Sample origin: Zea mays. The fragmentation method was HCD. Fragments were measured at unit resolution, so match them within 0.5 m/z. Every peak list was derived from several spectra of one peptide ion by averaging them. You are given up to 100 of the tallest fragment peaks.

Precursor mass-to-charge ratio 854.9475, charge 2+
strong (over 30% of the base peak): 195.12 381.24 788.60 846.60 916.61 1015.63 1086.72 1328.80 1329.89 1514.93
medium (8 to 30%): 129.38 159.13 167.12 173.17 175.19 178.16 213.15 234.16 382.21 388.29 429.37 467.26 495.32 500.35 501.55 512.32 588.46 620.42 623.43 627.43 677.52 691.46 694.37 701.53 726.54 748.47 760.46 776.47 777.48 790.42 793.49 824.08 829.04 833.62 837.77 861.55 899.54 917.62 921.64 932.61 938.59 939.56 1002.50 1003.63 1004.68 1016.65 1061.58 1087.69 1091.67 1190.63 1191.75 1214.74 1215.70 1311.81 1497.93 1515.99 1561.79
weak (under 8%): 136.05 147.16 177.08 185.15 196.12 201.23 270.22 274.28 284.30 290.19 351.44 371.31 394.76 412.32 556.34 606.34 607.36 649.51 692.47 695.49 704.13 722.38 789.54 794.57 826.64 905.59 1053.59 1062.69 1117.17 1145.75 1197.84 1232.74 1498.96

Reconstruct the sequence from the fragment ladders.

Precursor m/z 854.9475, charge 2+, neutral mass 1707.880 Da.

y ladder, read from the C-terminal end, beginning with water plus a proton (19.018):
y1 175.19: +156.17 = R
y2 274.28: +99.09 = V
y3 388.29: +114.01 = N
y5 588.46: +200.17 = tentatively A + E, or C + P, or L/I + S, or T + V, order unknown
y6 701.53: +113.07 = L/I
y7 788.60: +87.07 = S
y8 916.61: +128.01 = K/Q
y9 1015.63: +99.02 = V
y10 1086.72: +71.09 = A
y11 1214.74: +128.02 = K/Q
y12 1328.80: +114.06 = N
y13 1514.93: +186.13 = W
Difference between MH+ and the last y ion: 193.96 = tentatively G + H, or P + P, order unknown

Stepping through the b ions from the N-terminus, beginning from a proton (1.007):
b2 195.12: +194.11 = tentatively G + H, or P + P, order unknown
b3 381.24: +186.12 = W
b4 495.32: +114.08 = N
b5 623.43: +128.11 = K/Q
b6 694.37: +70.94 = A
b7 793.49: +99.12 = V
b8 921.64: +128.15 = K/Q

Sequence with mass gaps: <gap 194.11>WN(K/Q)AV(K/Q)SL<gap 200.17>NVR. L is written for L/I.

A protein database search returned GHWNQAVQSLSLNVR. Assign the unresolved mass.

GH accounts for the 194.11 gap (calc. 194.080).
SL accounts for the 200.17 gap (calc. 200.116).
The whole peptide comes to 1707.881 Da, against 1707.880 measured.

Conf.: 0.99
Marked peaks: immonium W (159.13), a2 (167.12), y1 (175.19), b2-H2O (177.08), b2 (195.12), y2 (274.28), y3-NH3 (371.31), b3 (381.24), b3 13C (382.21), y3 (388.29), y7++ (394.76), a4 (467.26), b4 (495.32), y5 (588.46), b5-NH3 (606.34), b5 (623.43), b6 (694.37), b6 13C (695.49), y6 (701.53), b7-NH3 (776.47), y7 (788.60), y7 13C (789.54), b7 (793.49), b7 13C (794.57), y14++ (826.64), y8-NH3 (899.54), y8 (916.61), y8 13C (917.62), b8 (921.64), y9 (1015.63), y9 13C (1016.65), y10 (1086.72), y10 13C (1087.69), b11-H2O (1190.63), b11-H2O 13C (1191.75), y11-NH3 (1197.84), y11 (1214.74), y11 13C (1215.70), y12-NH3 (1311.81), y12 (1328.80), y12 13C (1329.89), y13 (1514.93), y13 13C (1515.99)